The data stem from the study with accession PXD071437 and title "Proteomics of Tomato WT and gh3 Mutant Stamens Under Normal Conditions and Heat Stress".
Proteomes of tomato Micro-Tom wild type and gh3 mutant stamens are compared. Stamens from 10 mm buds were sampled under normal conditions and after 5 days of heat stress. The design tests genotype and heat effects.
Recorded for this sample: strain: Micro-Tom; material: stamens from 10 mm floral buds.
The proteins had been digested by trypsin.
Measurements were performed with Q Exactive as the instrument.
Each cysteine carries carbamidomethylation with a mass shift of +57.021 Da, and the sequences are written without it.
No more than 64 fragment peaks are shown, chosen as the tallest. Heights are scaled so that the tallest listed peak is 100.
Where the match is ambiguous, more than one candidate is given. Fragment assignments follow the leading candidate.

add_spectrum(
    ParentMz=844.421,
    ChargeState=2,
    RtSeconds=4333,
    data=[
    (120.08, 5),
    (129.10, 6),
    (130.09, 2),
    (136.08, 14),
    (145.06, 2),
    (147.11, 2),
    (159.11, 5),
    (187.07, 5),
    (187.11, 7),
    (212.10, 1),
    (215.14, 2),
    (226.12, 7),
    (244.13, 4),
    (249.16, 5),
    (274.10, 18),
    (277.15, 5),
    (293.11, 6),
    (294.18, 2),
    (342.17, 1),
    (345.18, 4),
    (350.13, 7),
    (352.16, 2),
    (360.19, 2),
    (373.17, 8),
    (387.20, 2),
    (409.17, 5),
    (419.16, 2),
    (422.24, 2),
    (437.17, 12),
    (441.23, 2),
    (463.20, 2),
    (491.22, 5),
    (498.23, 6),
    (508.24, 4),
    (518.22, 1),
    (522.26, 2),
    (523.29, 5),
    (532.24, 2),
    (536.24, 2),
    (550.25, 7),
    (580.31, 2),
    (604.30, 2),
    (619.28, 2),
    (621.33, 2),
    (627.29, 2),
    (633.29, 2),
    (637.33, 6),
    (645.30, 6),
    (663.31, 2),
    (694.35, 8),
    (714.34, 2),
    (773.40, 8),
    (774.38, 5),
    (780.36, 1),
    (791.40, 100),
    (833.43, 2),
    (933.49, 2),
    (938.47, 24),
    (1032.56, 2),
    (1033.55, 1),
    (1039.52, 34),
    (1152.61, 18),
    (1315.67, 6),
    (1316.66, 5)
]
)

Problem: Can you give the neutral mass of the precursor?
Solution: 1686.827 Da; that is (m/z − 1.00728) times 2.

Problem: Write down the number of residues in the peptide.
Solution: It has 16 residues.

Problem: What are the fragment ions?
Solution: 147.11 (y1 +K); 294.18 (y2 +F); 422.24 (y3 +Q); 523.29 (y4 +T); 580.31 (y5 +G); 637.33 (y6 +G); 694.35 (y7 +G); 791.40 (y8 +P); 938.47 (y9 +F); 1039.52 (y10 +T); 1152.61 (y11 +L); 1315.67 (y12 +Y); 187.11 (b2 +VS); 244.13 (b3 +G); 373.17 (b4 +E); 536.24 (b5 +Y); 129.10 (y1-H2O); 130.09 (y1-NH3); 277.15 (y2-NH3); 773.40 (y8-H2O); 774.38 (y8-NH3); 387.20 (y8-H2O 2+); 714.34 (y13-NH3 2+); 226.12 (b3-H2O); 518.22 (b5-H2O); 159.11 (a2); 345.18 (a4); 508.24 (a5); 145.06 (int SG); 187.07 (int GE); 212.10 (int PGG); 215.14 (int LT); 274.10 (int SGE); 293.11 (int EY); 350.13 (int GEY); 437.17 (int SGEY); 498.23 (int PGGGTQ); 120.08 (immonium F); 136.08 (immonium Y)

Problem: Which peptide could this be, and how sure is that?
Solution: VSGEYLTFPGGGTQFK, 0.99

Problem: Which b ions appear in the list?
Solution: b2, b3, b4 and b5.

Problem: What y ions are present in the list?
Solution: y1, y2, y3, y4, y5, y6, y7, y8, y9, y10, y11 and y12.

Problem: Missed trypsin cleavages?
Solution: Zero.